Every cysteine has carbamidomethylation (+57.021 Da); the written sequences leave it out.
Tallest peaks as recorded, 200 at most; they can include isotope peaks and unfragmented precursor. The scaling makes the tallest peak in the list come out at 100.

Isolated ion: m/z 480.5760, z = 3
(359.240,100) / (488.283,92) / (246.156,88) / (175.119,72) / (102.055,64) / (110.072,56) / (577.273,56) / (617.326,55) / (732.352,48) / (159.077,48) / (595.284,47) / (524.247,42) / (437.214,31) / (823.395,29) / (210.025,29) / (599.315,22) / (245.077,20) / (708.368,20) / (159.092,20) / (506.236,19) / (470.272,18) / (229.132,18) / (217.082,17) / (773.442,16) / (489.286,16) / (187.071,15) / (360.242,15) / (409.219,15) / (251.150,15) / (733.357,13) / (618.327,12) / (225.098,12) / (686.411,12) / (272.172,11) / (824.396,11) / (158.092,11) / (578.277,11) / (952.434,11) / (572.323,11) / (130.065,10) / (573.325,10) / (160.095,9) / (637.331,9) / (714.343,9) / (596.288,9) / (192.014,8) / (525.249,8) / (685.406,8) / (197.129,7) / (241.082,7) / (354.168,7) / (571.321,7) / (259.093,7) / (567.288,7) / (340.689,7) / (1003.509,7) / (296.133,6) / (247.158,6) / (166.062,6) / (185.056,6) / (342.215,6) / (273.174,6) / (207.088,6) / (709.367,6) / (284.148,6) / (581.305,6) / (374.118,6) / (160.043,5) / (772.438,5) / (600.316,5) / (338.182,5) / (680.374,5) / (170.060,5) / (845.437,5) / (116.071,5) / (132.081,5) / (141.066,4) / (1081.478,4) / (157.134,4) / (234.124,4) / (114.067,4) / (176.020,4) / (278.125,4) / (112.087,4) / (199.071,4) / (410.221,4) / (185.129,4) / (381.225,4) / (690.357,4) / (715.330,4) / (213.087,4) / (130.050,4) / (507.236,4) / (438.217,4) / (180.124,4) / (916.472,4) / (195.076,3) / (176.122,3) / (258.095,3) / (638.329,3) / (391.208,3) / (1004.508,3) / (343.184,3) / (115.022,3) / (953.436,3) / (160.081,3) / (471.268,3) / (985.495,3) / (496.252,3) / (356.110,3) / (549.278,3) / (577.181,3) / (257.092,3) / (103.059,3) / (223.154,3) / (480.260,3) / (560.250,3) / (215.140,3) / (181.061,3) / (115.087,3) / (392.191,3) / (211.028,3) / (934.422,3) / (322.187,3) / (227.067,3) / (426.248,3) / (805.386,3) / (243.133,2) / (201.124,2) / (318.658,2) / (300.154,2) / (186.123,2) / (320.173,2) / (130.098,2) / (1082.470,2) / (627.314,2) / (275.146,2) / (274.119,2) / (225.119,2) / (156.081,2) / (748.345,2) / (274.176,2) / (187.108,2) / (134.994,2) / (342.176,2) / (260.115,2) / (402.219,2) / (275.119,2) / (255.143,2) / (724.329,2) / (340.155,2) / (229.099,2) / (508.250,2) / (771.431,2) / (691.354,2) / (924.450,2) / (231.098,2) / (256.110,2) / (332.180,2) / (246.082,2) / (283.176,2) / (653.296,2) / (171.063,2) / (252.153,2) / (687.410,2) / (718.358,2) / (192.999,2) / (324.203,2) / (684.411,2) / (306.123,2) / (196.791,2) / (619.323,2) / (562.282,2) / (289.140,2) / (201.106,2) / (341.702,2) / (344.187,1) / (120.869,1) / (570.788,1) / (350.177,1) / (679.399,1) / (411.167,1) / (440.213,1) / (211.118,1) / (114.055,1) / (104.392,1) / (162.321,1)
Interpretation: DAIHSALDEELAR
Confidence: 0.99
Modified residues: none
Molecular formula: C60H98N18O23
Explained intensity: 77%
Observed mass: 1438.706 Da
Interpreted peaks:
- 102.055: imm(E)
- 103.059: imm(E) M+1
- 110.072: imm(H)
- 112.087: imm(R-NH3)
- 157.134: int. AI-CO
- 158.092: y1-NH3
- 159.077: a2
- 160.081: a2 M+1
- 175.119: y1
- 176.122: y1 M+1
- 180.124: y3++
- 185.129: int. AI
- 187.071: b2
- 207.088: int. HS-H2O
- 215.140: int. EL-CO
- 217.082: int. DE-CO
- 223.154: int. IH-CO
- 225.098: int. HS
- 227.067: int. DE-H2O
- 229.132: y2-NH3
- 231.098: int. EE-CO
- 241.082: int. EE-H2O
- 243.133: int. EL
- 245.077: int. DE
- 246.082: int. DE M+1
- 246.156: y2
- 247.158: y2 M+1
- 251.150: int. IH
- 252.153: int. IH M+1
- 259.093: int. EE
- 278.125: int. HSA-H2O
- 289.140: b6-H2O++
- 296.133: int. HSA
- 300.154: b3
- 320.173: int. IHS-H2O
- 322.187: int. AIH
- 338.182: int. IHS
- 342.215: y3-NH3
- 356.110: int. DEE-H2O
- 359.240: y3
- 360.242: y3 M+1
- 374.118: int. DEE
- 409.219: a4
- 410.221: a4 M+1
- 437.214: b4
- 438.217: b4 M+1
- 470.272: y4-H2O
- 488.283: y4
- 489.286: y4 M+1
- 496.252: a5
- 506.236: b5-H2O
- 507.236: b5-H2O M+1
- 524.247: b5
- 525.249: b5 M+1
- 567.288: a6
- 570.788: y10++
- 577.273: b6-H2O
- 578.277: b6-H2O M+1
- 595.284: b6
- 596.288: b6 M+1
- 599.315: y5-H2O
- 600.316: y5-H2O M+1
- 617.326: y5
- 618.327: y5 M+1
- 680.374: a7
- 690.357: b7-H2O
- 691.354: b7-H2O M+1
- 708.368: b7
- 709.367: b7 M+1
- 714.343: y6-H2O
- 715.330: y6-NH3
- 732.352: y6
- 733.357: y6 M+1
- 805.386: b8-H2O
- 823.395: b8
- 824.396: b8 M+1
- 845.437: y7
- 916.472: y8
- 934.422: b9-H2O
- 952.434: b9
- 953.436: b9 M+1
- 985.495: y9-H2O
- 1003.509: y9
- 1004.508: y9 M+1
- 1081.478: b10

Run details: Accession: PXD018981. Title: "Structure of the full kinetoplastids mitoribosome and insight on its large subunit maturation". The study covers Leishmania tarentolae and Trypanosoma cruzi cruzi. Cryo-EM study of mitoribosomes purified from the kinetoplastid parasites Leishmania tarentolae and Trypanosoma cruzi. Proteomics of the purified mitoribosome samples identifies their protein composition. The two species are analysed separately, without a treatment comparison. The sample was digested using trypsin. Instrument | Q Exactive.